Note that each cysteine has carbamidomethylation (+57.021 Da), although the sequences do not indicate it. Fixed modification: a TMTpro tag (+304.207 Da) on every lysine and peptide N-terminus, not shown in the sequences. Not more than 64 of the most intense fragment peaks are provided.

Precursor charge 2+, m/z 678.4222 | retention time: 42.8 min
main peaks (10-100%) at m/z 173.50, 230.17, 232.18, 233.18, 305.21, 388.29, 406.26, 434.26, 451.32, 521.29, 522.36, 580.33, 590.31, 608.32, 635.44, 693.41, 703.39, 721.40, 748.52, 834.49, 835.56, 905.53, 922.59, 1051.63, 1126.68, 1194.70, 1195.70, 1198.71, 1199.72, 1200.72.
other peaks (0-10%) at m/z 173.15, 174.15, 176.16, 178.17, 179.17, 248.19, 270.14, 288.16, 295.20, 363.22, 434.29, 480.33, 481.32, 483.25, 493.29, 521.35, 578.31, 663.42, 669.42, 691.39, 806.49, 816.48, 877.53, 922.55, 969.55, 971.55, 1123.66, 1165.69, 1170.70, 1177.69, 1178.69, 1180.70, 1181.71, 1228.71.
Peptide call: ESSILAK 0.99
Modified residues: only the fixed ones; Formula: C48[13C]14H108N10[15N]4O18; Precursor mass error: -1.4 ppm; Intensity explained: 62%; Bond coverage: 6 of 6; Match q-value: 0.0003; Precursor neutral mass: 1354.830 Da; Residues whose order the peaks leave open: none
Labelled peaks:
mz,ion
270.14,int SSI-H2O
288.16,int SSI
305.21,intact tag
406.26,a1
434.26,b1
434.29,y1-NH3
451.32,y1
493.29,a2
521.29,b2
522.36,y2
580.33,a3
590.31,b3-H2O
608.32,b3
635.44,y3
669.42,prec-H2O^2+
693.41,a4
703.39,b4-H2O
721.40,b4
748.52,y4
806.49,a5
816.48,b5-H2O
834.49,b5
835.56,y5
877.53,a6
905.53,b6
922.59,y6

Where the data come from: Sample: Rattus norvegicus. The sample: material: whole brain. The digestion used trypsin. Precursors were fragmented using HCD; instrument: Orbitrap Fusion.